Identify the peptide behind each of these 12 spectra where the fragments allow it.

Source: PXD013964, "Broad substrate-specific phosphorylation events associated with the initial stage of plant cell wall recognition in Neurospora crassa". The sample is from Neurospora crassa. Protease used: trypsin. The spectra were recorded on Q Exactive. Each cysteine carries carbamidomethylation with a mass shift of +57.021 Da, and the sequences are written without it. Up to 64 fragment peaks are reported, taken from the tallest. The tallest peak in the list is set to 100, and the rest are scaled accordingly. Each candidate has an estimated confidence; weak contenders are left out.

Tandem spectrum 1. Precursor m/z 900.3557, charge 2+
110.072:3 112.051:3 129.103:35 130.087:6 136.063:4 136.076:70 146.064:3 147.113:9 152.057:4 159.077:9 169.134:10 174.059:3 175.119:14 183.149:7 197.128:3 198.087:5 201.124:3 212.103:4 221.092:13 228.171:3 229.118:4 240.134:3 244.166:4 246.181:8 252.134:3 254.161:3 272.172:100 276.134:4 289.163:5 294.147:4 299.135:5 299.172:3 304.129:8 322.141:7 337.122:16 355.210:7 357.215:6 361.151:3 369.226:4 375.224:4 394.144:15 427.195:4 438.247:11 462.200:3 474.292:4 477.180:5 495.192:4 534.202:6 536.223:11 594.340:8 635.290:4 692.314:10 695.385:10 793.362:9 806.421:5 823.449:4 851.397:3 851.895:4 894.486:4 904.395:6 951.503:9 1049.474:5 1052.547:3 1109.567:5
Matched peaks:
136.076 Y immonium
146.064 a1
159.077 int. GT
174.059 b1
175.119 y1
221.092 int. YG
254.161 y2-H2O
272.172 y2
304.129 int. YGT-H2O
322.141 int. YGT
337.122 b2
355.210 y3-H3PO4
394.144 b3
477.180 b4-H2O
495.192 b4
534.202 b5-H2O
536.223 y4-H3PO4
635.290 y5-H3PO4
692.314 y6-H3PO4
793.362 y7-H3PO4
1049.474 y10-H3PO4
Hits:
1. [Acetyl]-MYGTGTGAQTGVT[Phospho]T[Phospho]PR | 99%
Bond coverage: 6 of 15

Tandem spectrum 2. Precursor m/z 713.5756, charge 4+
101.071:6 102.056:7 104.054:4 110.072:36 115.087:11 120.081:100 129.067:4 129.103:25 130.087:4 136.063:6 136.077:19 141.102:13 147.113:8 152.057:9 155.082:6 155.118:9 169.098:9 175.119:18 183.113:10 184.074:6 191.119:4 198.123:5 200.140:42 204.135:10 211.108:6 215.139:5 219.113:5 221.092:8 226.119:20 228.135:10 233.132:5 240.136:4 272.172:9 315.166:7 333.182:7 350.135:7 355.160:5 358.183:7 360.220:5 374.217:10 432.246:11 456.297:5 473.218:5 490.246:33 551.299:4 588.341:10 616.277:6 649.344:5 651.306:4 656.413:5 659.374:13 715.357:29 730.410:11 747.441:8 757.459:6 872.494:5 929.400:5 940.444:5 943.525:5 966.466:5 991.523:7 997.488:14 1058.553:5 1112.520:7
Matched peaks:
101.071 Q immonium
102.056 E immonium
104.054 M immonium
110.072 H immonium
175.119 y1
200.140 a2
211.108 b2-NH3
226.119 int. PGA
228.135 b2
315.166 b3
358.183 y6^2
473.218 y4-NH3
490.246 y4
715.357 y6
997.488 y10
1112.520 y11
Hits:
1. NISDTQLAHAAS[Phospho]AHELDGPGAPQPSMR | 50%
2. NISDT[Phospho]QLAHAASAHELDGPGAPQPSMR | 25%
3. NIS[Phospho]DTQLAHAASAHELDGPGAPQPSMR | 10%

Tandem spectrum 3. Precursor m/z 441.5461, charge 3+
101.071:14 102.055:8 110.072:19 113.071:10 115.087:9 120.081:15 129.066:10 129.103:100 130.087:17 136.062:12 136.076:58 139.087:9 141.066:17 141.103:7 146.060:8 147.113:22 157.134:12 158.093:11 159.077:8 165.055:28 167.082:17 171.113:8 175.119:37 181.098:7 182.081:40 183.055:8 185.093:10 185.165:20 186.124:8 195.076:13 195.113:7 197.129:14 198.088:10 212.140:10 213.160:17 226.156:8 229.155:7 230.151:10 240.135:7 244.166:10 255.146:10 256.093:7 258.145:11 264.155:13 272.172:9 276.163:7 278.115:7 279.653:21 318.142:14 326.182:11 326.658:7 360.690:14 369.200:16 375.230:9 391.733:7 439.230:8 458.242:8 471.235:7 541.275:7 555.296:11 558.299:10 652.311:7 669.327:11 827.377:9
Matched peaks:
102.055 E immonium
129.103 y1-H2O
130.087 y1-NH3
147.113 y1
212.140 b2-H2O
230.151 b2
258.145 y2-H2O
375.230 y3
Hits:
1. TKVPS[Phospho]PEEVEK | 90%
Bond coverage: 3 of 10
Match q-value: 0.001

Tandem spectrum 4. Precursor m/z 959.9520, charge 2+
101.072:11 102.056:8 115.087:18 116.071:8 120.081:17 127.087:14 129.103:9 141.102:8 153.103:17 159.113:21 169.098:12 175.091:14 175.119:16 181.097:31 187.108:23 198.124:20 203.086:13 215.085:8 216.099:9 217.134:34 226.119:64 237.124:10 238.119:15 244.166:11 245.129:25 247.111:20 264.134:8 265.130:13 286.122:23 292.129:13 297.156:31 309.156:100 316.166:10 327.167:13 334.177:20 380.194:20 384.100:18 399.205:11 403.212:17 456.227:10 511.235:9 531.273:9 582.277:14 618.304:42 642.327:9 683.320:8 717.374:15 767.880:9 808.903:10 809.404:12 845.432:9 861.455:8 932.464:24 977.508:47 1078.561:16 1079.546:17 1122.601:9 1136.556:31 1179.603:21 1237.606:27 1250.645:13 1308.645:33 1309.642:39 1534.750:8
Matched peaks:
120.081 F immonium
169.098 b2-H3PO4
175.119 y1
226.119 b3-H3PO4
327.167 b4-H3PO4
531.273 y10-NH3^2
642.327 b7-H3PO4
977.508 y9
1078.561 y10
1179.603 y11
1250.645 y12
Hits:
1. S[Phospho]VGTPFATTPSPTYSVAR | 45%
2. SVGT[Phospho]PFATTPSPTYSVAR | 45%

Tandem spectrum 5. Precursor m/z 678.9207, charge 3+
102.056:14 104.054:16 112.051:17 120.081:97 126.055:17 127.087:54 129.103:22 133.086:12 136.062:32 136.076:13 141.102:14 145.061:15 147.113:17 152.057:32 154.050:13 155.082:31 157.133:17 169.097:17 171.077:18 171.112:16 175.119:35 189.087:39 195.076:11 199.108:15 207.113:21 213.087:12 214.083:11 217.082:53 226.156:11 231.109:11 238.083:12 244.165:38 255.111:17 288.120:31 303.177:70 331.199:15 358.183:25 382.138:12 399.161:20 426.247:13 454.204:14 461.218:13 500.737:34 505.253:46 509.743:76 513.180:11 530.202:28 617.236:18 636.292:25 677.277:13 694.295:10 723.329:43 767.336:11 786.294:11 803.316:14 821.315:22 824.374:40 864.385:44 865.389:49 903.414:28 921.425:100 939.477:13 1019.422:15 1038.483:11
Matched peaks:
104.054 M immonium
120.081 F immonium
145.061 b2
175.119 y1
214.083 b3-H3PO4
358.183 y3-H3PO4
399.161 b5-H3PO4
461.218 y8-H3PO4^2
505.253 y4-H3PO4
509.743 y9-H3PO4^2
530.202 b6-H3PO4
617.236 b7-H3PO4
636.292 y5-H3PO4
723.329 y6-H3PO4
821.315 y6
824.374 y7-H3PO4
921.425 y8-H3PO4
Hits:
1. SGS[Phospho]QGMSFGPPTSMFNS[Phospho]R | 70%
2. S[Phospho]GSQGMSFGPPTSMFNS[Phospho]R | 15%
3. SGSQGMS[Phospho]FGPPTSMFNS[Phospho]R | 15%

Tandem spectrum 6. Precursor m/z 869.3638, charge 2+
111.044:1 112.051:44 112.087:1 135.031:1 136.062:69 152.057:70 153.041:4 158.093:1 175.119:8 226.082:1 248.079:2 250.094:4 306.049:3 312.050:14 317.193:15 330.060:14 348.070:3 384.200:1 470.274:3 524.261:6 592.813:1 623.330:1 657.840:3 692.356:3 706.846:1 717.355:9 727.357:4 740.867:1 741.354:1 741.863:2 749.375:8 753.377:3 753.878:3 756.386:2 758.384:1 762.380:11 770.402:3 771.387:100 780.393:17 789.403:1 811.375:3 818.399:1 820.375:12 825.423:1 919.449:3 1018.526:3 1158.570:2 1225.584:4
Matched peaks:
112.087 R-NH3 immonium
158.093 y1-NH3
175.119 y1
317.193 y3
384.200 b4-H3PO4
657.840 y13-H3PO4^2
717.355 y7
818.399 y8
820.375 prec-H3PO4^2
919.449 y9
1018.526 y10
1158.570 y12-H3PO4
Hits:
1. S[Phospho]ASRAS[Phospho]VTTPTSDAAR | 50%
2. SAS[Phospho]RAS[Phospho]VTTPTSDAAR | 40%
3. something else | 10%

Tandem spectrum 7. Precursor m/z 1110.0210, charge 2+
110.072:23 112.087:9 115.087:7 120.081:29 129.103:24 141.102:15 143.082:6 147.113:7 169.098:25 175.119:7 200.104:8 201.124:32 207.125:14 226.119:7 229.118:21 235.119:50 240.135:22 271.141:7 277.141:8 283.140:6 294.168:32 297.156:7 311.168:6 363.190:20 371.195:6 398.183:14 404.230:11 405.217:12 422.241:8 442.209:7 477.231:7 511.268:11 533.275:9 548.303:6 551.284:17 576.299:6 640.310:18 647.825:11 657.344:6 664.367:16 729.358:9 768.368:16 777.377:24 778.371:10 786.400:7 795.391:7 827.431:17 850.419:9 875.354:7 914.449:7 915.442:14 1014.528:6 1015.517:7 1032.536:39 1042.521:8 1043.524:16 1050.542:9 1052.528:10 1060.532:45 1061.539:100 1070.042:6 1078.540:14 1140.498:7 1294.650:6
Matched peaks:
110.072 H immonium
112.087 R-NH3 immonium
120.081 F immonium
129.103 y1-H2O
147.113 y1
207.125 int. PH-CO
235.119 int. PH
277.141 b2-NH3
294.168 b2
363.190 b3-H3PO4
371.195 int. LEQ
398.183 int. PHY
404.230 y3-H2O
405.217 y3-NH3
422.241 y3
477.231 b4-H3PO4
511.268 int. PHYL
533.275 y4-H2O
551.284 y4
576.299 b5-H3PO4
640.310 int. PHYLE
647.825 b12-H3PO4^2
664.367 y5
729.358 b13-H3PO4^2
768.368 int. PHYLEQ
777.377 b7-H3PO4
827.431 y6
850.419 b15-H3PO4^2
875.354 b7
914.449 b16-H3PO4^2
1043.524 y8-H2O
1060.532 b10-H3PO4
1061.539 y8
1140.498 b10-H2O
1294.650 b12-H3PO4
Hits:
1. RHS[Phospho]NVSNPSVPHYLEQFK | 95%
Bond coverage: 8 of 17
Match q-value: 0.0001

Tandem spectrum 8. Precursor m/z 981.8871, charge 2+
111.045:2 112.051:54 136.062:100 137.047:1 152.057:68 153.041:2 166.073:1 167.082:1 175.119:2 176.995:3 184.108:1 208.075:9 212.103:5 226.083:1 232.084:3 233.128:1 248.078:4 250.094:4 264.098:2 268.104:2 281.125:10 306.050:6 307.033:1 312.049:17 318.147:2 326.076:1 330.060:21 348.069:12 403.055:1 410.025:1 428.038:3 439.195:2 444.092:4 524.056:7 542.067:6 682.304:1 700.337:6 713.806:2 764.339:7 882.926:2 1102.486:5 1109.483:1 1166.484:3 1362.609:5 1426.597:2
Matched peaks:
175.119 y1
326.076 b3
439.195 b5-H3PO4
700.337 y7-CH4SO
713.806 y14^2
764.339 y7
1102.486 y12-CH4SO
1166.484 y12
1362.609 y14-CH4SO
1426.597 y14
Hits:
1. SAS[Phospho]PNPYGGSSNPGSM[Oxidation]NSR | 50%
2. S[Phospho]ASPNPYGGSSNPGSM[Oxidation]NSR | 40%

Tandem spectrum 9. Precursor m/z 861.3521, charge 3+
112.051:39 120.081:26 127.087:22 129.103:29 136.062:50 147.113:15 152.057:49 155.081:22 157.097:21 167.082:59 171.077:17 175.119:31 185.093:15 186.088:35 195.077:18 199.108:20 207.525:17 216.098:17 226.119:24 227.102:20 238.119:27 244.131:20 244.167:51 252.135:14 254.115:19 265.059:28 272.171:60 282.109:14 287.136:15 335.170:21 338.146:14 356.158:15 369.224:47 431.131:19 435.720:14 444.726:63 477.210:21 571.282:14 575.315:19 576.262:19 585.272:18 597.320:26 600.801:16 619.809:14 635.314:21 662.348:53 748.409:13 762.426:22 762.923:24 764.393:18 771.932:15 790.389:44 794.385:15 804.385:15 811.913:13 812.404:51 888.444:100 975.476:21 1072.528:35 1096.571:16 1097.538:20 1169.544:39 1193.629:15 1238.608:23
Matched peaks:
175.119 y1
186.088 b2
272.171 y2
287.136 b3
356.158 b4-H2O
435.720 y8-H2O^2
444.726 y8^2
571.282 y11-H3PO4^2
575.315 y5
619.809 y12-H3PO4^2
662.348 y6
888.444 y8
975.476 y9
1072.528 y10
1238.608 y12-H3PO4
Hits:
1. ANTSLDMASSTS[Phospho]PS[Phospho]PSPESTTTPR | 40%
2. ANTSLDMAS[Phospho]STSPS[Phospho]PSPESTTTPR | 15%
3. ANTSLDMASS[Phospho]TSPS[Phospho]PSPESTTTPR | 10%
4. ANTS[Phospho]LDMASSTSPS[Phospho]PSPESTTTPR | 10%
5. something else | 25%

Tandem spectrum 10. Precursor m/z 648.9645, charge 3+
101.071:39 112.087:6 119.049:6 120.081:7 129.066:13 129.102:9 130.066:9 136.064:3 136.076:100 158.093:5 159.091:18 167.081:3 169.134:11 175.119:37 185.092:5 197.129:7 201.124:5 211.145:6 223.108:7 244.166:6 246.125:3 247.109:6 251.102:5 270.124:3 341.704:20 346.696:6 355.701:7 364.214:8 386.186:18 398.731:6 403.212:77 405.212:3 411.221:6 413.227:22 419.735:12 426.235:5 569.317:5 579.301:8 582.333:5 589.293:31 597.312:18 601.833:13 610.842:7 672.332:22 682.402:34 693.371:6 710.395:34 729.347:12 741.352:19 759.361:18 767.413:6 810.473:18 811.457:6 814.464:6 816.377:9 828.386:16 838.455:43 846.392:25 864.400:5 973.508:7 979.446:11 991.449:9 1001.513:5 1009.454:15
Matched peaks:
101.071 a2
112.087 R-NH3 immonium
129.066 b2
136.076 Y immonium
158.093 y1-NH3
159.091 W immonium
167.081 int. PS-H2O
175.119 y1
185.092 int. PS
201.124 int. SL
223.108 int. YS-CO
251.102 int. YS
346.696 b7-H2O^2
355.701 b7^2
386.186 y3-NH3
403.212 y3
405.212 int. LQY
411.221 b8-NH3^2
413.227 b4
419.735 b8^2
426.235 int. PSLQ
569.317 a6
579.301 b6-H2O
589.293 y4
597.312 b6
672.332 y5-H3PO4
682.402 a7
693.371 b7-NH3
710.395 b7
759.361 y6-H3PO4
838.455 b8
846.392 y7-H3PO4
1001.513 b9
1009.454 y8-H3PO4
Hits:
1. AGQRPSLQYSST[Phospho]WPMR | 75%
2. AGQRPSLQYSS[Phospho]TWPMR | 20%

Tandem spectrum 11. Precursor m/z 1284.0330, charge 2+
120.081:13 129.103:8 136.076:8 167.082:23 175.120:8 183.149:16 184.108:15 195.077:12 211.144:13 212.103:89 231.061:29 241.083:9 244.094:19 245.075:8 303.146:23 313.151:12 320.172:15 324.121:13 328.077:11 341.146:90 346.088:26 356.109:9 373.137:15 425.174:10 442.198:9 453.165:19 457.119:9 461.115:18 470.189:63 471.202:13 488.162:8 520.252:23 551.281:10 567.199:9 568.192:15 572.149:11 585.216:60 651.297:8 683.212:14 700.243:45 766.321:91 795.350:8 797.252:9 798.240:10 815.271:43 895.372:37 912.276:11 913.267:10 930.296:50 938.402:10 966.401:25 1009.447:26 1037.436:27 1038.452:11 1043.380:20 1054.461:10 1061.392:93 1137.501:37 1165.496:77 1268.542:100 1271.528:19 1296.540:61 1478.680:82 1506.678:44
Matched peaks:
136.076 Y immonium
303.146 b2-NH3
320.172 b2
341.146 int. PNE
346.088 int. DDD
373.137 int. NEE
461.115 int. DDDD
470.189 int. PNEE
488.162 int. NEED
520.252 b4
551.281 int. PLPNE
585.216 int. PNEED
651.297 b5
700.243 int. PNEEDD
766.321 b6
938.402 a8
966.401 b8
1009.447 a9
1037.436 b9
1043.380 y9-H2O
1061.392 y9
1137.501 a10
1165.496 b10
1268.542 a11
1271.528 y11
1296.540 b11
1478.680 a13
1506.678 b13
Hits:
1. YRAEMDEAAQMPLPNEEDDDDL | 90%
Bond coverage: 9 of 21
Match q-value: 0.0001

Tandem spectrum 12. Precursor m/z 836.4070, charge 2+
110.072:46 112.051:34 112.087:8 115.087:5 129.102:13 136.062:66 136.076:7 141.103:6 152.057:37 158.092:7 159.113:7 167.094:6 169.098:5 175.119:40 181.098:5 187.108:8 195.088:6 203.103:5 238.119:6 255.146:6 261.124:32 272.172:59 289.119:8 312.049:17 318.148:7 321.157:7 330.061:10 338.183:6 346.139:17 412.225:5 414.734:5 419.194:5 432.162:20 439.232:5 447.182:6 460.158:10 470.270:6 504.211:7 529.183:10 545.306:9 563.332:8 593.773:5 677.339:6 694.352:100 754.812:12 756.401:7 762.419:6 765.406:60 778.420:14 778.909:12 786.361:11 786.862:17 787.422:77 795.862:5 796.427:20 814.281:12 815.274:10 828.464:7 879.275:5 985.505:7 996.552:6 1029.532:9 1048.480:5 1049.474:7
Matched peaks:
112.087 R-NH3 immonium
158.092 y1-NH3
159.113 a2
169.098 b2-H2O
175.119 y1
187.108 b2
545.306 b5
762.419 y7
787.422 prec-H3PO4^2
1029.532 y10-H3PO4
Hits:
1. SVTTRPTS[Phospho]LNASTTR | 45%
2. SVTTRPT[Phospho]SLNASTTR | 35%
3. something else | 20%